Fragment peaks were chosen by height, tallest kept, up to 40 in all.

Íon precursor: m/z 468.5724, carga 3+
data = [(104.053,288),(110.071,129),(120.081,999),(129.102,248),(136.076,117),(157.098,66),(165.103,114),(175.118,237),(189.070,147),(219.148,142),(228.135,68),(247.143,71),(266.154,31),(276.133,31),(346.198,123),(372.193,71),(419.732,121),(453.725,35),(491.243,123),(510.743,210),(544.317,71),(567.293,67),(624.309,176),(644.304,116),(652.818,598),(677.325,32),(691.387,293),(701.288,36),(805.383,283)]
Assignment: VGNLNYPDEARR [0.99]
Calculated mass: 1402.6953 Da
Share of listed intensity explained: 39%
Backbone bonds with an ion: 8 of 11
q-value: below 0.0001
From protein: TonB C-terminal domain-containing protein (PP_4994, Q88D34)
Location: 213-224
Species: Pseudomonas putida
Observed mass: 1402.695 Da
Explained peaks:
- a2, 129.102
- Imm-Y, 136.076
- b2, 157.098
- y1, 175.118
- y4(2+), 266.154
- y6(2+), 372.193
- y7(2+), 453.725
- y8(2+), 510.743
- y9(2+), 567.293
- y10(2+), 624.309
- b6-NH3, 644.304
- y11(2+), 652.818

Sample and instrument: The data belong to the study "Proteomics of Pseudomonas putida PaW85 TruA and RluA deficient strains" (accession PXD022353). organism=Pseudomonas putida KT2440. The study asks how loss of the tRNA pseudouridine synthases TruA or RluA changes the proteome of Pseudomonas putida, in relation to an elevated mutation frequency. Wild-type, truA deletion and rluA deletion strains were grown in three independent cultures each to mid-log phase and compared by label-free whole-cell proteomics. The peptides result from digestion with trypsin. The mass spectrometer was LTQ Orbitrap XL.